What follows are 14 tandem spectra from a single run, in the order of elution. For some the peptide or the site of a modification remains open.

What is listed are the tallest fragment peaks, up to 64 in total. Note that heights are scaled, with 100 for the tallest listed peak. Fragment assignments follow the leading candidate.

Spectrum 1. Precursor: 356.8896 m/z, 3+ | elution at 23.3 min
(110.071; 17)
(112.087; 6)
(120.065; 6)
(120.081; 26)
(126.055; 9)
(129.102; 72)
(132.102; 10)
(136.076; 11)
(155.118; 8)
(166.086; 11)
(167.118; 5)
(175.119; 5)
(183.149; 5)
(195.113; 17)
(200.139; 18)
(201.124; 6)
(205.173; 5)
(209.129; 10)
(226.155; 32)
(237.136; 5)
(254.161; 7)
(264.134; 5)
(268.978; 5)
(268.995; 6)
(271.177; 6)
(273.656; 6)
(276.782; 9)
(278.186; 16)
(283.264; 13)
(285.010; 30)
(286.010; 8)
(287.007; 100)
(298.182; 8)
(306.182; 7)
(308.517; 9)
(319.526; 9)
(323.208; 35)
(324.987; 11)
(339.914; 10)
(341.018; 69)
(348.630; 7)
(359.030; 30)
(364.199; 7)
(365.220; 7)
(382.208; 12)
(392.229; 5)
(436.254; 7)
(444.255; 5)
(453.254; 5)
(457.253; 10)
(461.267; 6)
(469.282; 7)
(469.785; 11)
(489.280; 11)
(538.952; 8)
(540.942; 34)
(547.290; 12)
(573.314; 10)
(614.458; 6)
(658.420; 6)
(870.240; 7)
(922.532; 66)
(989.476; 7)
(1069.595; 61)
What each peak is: none
Ranked matches: unassigned

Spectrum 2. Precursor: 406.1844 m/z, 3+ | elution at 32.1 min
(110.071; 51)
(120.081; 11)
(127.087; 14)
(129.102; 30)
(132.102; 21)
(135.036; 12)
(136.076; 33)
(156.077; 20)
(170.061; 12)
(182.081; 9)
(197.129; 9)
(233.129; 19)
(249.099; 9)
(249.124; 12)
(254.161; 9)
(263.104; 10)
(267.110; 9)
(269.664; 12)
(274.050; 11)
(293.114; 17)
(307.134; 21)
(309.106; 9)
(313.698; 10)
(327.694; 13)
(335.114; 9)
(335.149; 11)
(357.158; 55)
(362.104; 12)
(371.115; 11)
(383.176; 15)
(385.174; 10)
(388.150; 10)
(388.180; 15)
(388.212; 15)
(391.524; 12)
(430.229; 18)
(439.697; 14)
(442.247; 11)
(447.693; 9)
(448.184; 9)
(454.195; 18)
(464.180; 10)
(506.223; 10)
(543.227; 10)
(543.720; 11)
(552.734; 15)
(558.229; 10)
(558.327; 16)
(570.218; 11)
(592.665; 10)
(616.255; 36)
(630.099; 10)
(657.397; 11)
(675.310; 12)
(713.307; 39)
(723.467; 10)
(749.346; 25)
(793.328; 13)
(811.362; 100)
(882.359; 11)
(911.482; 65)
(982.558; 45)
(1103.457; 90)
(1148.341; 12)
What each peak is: none
Ranked matches: unidentified

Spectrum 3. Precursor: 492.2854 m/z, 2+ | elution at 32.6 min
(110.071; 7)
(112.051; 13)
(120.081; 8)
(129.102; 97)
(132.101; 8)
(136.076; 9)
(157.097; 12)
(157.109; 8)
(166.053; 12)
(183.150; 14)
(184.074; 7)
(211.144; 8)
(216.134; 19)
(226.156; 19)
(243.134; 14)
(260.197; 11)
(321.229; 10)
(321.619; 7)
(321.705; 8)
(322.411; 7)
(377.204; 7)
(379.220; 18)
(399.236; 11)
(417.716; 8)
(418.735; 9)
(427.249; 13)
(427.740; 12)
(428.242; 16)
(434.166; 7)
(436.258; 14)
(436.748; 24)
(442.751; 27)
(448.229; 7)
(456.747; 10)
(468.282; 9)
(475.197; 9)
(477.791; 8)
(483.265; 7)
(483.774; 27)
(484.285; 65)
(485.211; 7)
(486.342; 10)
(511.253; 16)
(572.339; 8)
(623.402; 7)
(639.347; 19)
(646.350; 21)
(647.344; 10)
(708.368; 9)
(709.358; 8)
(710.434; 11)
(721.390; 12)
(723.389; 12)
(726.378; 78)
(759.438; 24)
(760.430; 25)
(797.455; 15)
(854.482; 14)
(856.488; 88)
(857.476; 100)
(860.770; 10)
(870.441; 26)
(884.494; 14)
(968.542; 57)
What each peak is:
132.101: y_1 +L
486.342: y_4 +VRV
623.402: y_5 +H
710.434: y_6 +S
797.455: y_7 +S
399.236: y_7^2
884.494: y_8 +S
442.751: y_8^2
377.204: b_7^2
483.774: prec-NH3^2
110.071: H immonium
Ranked matches:
  VSSSHVRVL: very likely, 90%

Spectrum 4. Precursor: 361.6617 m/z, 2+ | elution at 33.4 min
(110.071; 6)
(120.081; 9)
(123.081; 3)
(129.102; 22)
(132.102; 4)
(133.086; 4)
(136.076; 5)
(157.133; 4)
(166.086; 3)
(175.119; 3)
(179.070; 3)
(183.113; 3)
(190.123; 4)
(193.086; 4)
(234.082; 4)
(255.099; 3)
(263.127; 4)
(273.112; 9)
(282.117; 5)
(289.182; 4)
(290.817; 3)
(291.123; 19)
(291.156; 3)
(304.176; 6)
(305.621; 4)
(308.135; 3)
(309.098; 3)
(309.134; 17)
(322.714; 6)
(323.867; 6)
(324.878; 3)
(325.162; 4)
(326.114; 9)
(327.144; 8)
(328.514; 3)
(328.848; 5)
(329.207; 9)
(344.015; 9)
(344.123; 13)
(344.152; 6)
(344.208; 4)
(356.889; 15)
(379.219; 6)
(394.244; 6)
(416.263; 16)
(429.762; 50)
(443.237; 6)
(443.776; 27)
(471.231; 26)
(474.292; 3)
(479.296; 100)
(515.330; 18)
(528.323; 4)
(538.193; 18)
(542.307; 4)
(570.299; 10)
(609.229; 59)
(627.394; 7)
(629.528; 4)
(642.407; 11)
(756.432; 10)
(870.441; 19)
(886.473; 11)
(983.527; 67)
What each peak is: none
Ranked matches: unidentified

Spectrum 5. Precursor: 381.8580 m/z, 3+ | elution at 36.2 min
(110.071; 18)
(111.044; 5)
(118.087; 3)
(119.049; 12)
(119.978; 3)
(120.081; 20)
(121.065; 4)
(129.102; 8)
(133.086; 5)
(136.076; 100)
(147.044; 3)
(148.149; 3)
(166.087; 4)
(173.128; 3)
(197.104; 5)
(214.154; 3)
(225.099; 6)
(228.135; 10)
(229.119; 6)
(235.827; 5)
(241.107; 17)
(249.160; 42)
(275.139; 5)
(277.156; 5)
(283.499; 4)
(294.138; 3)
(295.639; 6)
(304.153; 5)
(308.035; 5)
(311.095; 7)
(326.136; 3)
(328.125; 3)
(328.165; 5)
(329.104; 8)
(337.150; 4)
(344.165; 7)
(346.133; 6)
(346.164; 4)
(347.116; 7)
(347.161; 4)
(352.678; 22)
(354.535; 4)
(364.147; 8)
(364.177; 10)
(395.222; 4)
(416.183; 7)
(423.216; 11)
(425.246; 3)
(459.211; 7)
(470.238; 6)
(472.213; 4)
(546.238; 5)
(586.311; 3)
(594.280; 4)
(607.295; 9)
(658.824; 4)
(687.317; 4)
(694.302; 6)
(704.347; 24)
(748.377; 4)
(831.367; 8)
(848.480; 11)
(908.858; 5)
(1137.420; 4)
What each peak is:
118.087: y_1 +V
470.238: y_4 +SHQ
607.295: y_5 +H
304.153: y_5^2
704.347: y_6 +P
352.678: y_6^2
277.156: b_2 +YI
228.135: y_2-H2O
229.119: y_2-NH3
295.639: y_5-NH3^2
687.317: y_6-NH3
344.165: y_6-NH3^2
249.160: a_2
197.104: internal HS-CO
225.099: internal HS
459.211: internal PHSH
110.071: H immonium
136.076: Y immonium
Ranked matches:
  YIYPHSHQV: very likely, 95%

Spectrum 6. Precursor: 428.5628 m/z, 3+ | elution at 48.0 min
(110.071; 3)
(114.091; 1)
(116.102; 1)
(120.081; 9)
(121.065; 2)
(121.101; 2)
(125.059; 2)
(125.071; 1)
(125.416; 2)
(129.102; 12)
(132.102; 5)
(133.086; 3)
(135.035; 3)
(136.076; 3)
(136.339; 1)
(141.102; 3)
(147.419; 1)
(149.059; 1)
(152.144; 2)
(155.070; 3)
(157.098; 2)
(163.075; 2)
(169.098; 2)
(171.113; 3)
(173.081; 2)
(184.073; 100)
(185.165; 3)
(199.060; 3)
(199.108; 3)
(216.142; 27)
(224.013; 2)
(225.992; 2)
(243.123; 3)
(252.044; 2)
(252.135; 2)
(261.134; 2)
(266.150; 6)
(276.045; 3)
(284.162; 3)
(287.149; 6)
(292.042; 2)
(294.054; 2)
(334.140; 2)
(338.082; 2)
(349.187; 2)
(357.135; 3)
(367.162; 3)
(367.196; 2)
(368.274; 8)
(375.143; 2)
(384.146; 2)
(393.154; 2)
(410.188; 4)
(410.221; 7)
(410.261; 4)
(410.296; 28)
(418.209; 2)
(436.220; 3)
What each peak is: none
Ranked matches: unidentified

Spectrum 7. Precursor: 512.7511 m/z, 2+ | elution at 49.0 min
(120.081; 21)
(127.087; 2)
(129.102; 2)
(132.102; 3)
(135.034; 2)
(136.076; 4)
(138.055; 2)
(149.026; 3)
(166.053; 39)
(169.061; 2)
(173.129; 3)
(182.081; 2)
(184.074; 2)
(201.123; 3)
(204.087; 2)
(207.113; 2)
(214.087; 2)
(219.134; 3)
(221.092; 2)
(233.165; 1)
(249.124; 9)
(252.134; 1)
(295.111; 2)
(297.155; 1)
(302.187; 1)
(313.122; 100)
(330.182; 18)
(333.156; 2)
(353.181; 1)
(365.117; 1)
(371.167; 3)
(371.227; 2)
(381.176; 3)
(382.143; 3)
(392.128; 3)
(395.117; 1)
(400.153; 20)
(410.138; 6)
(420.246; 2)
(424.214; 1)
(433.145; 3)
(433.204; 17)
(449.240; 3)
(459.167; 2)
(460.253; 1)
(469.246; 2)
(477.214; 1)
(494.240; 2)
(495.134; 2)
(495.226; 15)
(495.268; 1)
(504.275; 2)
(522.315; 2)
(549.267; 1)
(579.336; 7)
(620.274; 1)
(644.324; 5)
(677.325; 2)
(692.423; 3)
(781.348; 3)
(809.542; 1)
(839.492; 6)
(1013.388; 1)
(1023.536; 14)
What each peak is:
132.102: y_1 +L
219.134: y_2 +S
644.324: y_6
252.134: b_3 +GPP
381.176: b_4 +E
549.267: b_6 +PA
677.325: b_7 +Q
201.123: y_2-H2O
127.087: a_2
353.181: a_4
Ranked matches:
  GPPEPAQESL: very likely, 90%
Probable co-eluting peptide: GQFIGPHRI (2+, m/z 512.79): b_3 333.156, y_4 522.315, y_5 579.336, y_6 692.423, y_7 839.492

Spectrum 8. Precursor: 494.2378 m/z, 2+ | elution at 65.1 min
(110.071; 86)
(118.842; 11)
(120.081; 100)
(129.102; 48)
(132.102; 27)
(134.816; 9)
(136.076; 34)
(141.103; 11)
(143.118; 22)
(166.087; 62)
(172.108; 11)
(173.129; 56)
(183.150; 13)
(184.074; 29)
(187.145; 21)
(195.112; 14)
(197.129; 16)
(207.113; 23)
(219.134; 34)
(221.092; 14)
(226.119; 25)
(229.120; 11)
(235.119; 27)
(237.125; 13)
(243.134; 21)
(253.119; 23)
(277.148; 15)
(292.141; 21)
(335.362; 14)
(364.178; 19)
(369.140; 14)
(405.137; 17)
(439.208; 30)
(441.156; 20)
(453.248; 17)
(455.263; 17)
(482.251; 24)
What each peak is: none
Ranked matches: none found

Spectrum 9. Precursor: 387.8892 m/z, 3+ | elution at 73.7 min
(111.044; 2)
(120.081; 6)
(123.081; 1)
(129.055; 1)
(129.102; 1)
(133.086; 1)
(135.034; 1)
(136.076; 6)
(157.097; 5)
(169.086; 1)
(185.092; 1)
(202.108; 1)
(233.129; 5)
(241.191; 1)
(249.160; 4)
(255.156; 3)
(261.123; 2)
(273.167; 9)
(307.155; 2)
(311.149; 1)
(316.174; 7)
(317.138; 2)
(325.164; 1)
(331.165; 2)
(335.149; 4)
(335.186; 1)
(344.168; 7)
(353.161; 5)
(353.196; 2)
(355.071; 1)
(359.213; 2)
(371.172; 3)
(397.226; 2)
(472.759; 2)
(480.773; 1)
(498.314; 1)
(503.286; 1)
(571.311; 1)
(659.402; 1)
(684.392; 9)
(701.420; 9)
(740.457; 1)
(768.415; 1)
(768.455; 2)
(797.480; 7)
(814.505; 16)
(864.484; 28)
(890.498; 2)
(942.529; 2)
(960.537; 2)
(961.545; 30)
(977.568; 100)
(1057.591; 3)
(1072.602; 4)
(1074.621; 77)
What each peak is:
701.420: y_5
814.505: y_6 +L
977.568: y_7 +Y
1074.621: y_8 +P
185.092: b_2 +SP
498.314: y_4-NH3
684.392: y_5-NH3
797.480: y_6-NH3
960.537: y_7-NH3
480.773: y_7-NH3^2
1057.591: y_8-NH3
157.097: a_2
233.129: internal PY-CO
261.123: internal PY
136.076: Y immonium
Ranked matches:
  SPYLWRRAL: very likely, 95%

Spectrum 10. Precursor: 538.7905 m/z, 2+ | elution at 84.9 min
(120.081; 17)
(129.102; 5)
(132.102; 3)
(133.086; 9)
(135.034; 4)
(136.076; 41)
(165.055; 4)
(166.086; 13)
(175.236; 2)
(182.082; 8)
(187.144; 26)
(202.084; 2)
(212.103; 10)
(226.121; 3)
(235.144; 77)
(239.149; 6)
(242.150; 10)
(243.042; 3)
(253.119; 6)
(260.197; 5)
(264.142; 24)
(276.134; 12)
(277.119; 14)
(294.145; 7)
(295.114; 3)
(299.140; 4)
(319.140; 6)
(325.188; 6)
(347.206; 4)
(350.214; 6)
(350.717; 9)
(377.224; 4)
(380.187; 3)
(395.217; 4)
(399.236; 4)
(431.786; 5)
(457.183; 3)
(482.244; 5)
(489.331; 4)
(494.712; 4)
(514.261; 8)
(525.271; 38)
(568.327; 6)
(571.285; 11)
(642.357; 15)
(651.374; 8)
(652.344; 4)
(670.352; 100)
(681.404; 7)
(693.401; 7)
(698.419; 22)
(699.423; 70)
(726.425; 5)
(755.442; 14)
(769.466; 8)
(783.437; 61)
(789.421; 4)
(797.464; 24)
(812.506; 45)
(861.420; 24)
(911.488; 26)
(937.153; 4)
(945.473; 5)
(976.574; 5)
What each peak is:
166.086: y_1 +F
294.145: y_2 +Q
399.236: b_3 +RIE
514.261: b_4 +D
571.285: b_5 +G
670.352: b_6 +V
783.437: b_7 +L
911.488: b_8 +Q
276.134: y_2-H2O
277.119: y_2-NH3
652.344: b_6-H2O
642.357: a_6
755.442: a_7
120.081: F immonium
Ranked matches:
  RIEDGVLQF: very likely, 95%

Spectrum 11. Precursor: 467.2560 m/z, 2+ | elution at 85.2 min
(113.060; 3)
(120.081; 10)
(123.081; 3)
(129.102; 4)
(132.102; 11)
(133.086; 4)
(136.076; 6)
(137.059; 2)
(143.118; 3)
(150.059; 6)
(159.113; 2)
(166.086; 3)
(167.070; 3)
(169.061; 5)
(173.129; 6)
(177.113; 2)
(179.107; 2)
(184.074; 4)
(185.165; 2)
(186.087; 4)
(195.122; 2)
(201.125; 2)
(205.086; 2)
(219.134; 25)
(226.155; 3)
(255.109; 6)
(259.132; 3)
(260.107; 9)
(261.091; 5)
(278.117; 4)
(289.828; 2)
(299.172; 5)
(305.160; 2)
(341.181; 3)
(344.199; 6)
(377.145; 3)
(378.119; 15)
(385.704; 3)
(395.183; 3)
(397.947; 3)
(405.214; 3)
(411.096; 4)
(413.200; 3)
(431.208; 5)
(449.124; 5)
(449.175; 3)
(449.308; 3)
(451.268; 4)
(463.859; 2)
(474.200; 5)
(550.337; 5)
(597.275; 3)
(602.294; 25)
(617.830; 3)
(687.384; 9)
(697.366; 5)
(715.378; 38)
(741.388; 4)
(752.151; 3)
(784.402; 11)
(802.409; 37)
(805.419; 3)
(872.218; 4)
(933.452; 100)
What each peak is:
132.102: y_1 +L
219.134: y_2 +S
226.155: b_2 +KP
602.294: b_6
715.378: b_7 +I
802.409: b_8 +S
201.125: y_2-H2O
697.366: b_7-H2O
784.402: b_8-H2O
687.384: a_7
377.145: internal GGFD
474.200: internal PGGFD
120.081: F immonium
Ranked matches:
  KPGGFDISL: very likely, 95%

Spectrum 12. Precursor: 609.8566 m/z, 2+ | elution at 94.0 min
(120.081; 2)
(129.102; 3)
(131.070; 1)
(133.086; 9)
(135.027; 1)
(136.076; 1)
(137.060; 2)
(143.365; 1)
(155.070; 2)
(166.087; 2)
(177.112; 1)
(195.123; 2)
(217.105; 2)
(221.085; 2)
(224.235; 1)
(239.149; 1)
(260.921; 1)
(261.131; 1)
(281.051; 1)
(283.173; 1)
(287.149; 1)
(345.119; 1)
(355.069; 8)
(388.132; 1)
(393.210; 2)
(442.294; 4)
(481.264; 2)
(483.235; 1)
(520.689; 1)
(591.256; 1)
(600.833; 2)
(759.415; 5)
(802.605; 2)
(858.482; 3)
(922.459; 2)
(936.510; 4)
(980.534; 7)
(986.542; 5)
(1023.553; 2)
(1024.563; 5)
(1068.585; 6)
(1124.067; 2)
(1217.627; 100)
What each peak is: none
Ranked matches: none found

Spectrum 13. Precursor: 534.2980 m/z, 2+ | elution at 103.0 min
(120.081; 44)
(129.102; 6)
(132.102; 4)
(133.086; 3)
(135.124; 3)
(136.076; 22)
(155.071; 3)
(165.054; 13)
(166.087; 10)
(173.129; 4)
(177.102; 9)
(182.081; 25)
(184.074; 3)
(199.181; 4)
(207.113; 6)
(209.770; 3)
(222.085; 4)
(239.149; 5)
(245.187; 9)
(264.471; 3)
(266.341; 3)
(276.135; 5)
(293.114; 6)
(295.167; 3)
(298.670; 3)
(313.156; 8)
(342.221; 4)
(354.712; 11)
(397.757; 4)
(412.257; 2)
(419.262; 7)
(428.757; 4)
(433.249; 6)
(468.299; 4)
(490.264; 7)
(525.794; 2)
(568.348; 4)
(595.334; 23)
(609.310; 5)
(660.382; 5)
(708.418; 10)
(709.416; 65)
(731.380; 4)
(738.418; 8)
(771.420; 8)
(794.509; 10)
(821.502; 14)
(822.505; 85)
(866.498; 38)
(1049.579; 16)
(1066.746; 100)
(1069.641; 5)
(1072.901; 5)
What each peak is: none
Ranked matches: no confident match

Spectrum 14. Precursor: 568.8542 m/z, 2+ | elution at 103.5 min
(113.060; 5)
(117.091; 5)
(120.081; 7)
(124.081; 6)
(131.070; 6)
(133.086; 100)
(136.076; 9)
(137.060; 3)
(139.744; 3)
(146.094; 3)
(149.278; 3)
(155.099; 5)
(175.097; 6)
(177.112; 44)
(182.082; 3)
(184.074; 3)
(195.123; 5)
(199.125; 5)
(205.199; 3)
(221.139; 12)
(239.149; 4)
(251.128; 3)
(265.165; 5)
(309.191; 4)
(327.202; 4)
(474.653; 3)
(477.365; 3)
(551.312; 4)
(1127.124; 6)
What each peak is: none
Ranked matches: none found

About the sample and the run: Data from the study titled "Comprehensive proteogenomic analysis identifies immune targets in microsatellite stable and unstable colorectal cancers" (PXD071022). This one is from Homo sapiens. Experimental condition: material: primary tumor tissue (colon); clinical group: mucinous adenocarcinoma; extract: HLA class I peptides (W6/32 immunoprecipitation). These are peptides measured without any protease digest. Data acquired on Orbitrap Ascend.